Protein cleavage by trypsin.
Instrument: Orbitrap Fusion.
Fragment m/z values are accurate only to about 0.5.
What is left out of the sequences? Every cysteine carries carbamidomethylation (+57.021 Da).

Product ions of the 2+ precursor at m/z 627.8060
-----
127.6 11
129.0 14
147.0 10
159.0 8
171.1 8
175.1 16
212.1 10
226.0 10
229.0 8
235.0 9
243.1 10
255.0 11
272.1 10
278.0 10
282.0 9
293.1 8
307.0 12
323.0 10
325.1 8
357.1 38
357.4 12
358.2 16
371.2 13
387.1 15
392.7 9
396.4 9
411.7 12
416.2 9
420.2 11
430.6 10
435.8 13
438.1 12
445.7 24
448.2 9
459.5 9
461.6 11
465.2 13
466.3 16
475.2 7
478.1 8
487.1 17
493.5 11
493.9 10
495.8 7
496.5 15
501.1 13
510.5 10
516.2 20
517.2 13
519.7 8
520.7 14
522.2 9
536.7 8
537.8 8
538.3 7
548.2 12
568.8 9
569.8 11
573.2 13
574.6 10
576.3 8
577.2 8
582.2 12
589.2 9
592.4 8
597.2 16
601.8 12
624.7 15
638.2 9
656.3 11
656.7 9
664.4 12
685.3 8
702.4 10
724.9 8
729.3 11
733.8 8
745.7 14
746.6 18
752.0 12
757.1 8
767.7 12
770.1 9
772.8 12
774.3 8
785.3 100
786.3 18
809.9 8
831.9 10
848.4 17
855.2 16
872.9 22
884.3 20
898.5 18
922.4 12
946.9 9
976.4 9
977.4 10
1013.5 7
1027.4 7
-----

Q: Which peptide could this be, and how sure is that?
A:
- NNQIPDSDVPR, almost certain

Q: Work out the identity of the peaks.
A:
y1 175.1
b2-17 212.1
b2 229.0
y2 272.1
b3 357.1
y3 371.2
y5 573.2
y7 785.3
y7 iso1 786.3
b8 884.3
y8 898.5

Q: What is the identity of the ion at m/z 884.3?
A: The ion b8 gives the peak at m/z 884.3; it corresponds to the first 8 residues (NNQIPDSD), charge 1+.

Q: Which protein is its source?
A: Monooxygenase, FAD-binding (Tery_3680, Q10YD3), residues 292 to 302.

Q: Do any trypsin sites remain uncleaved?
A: No, none.

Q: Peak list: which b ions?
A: b2, b3 and b8.